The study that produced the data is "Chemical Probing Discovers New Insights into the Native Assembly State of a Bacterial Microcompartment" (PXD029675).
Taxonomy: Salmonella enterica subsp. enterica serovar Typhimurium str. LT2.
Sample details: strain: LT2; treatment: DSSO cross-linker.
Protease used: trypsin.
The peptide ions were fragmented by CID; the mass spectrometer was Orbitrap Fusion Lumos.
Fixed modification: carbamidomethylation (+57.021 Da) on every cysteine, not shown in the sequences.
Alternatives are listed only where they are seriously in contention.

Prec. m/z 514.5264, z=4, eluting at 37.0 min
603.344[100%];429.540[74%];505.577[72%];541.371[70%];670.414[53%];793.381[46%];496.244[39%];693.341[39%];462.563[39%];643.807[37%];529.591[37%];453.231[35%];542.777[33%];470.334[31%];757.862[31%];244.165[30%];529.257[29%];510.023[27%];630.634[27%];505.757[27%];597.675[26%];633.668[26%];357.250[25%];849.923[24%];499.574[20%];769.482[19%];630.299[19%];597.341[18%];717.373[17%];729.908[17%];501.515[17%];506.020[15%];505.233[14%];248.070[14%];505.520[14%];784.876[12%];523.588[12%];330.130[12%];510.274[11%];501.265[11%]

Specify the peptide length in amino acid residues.
Residue count: 18.

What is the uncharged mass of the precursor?
The expression (m/z − 1.00728) × 4 evaluates to 2054.076 Da.

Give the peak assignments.
244.165 y2, 248.070 b2, 357.250 y3, 429.540 b11+++, 462.563 b12+++, 470.334 y4, 505.577 b13+++, 510.023 p-H2O++++, 510.274 p-NH3++++, 529.257 b14+++, 529.591 b14+++ M+1, 541.371 y5, 542.777 b9++, 603.344 y16+++, 643.807 b11++, 670.414 y6, 693.341 b12++, 729.908 y13++, 757.862 b13++, 769.482 y7, 793.381 b14++, 849.923 b15++

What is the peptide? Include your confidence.
SCHVIPRPHSDVEAILPK
Confidence: 99%
Runners-up: none in contention